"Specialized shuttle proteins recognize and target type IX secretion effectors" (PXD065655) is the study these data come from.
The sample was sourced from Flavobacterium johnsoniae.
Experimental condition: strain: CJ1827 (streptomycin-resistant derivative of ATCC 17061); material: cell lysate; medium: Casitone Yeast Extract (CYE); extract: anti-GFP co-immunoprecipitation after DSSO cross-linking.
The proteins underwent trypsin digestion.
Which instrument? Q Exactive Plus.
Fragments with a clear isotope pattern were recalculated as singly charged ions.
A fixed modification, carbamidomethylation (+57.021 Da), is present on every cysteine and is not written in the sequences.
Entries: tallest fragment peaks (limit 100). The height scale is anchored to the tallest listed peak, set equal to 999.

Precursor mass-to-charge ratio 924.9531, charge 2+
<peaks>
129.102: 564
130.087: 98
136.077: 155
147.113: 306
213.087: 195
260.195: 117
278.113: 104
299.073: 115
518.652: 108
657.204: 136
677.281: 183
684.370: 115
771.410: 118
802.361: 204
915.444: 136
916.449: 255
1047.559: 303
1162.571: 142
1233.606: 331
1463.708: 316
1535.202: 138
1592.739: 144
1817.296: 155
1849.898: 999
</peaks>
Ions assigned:
mz,ion
147.113,y1
260.195,y2
684.370,y5
771.410,y6
1047.559,y8
1162.571,y9
1233.606,y10
1463.708,y12
1592.739,y13
802.361,b7
915.444,b8
129.102,y1-H2O
130.087,y1-NH3
916.449,prec-NH3^2
278.113,internal YN
136.077,immonium Y
Likeliest peptide: KQETEADLYSYNFLK (99%)
PTMs: none
Formula: C84H125N19O28
Theoretical neutral mass: 1847.8941 Da
Mass error: -1.4 ppm
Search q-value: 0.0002
From protein: Putative metalloprotease (SAMN05444388_103210, A0A1M5KTU8)
Position in protein: 189-203
Protein's organism: Flavobacterium johnsoniae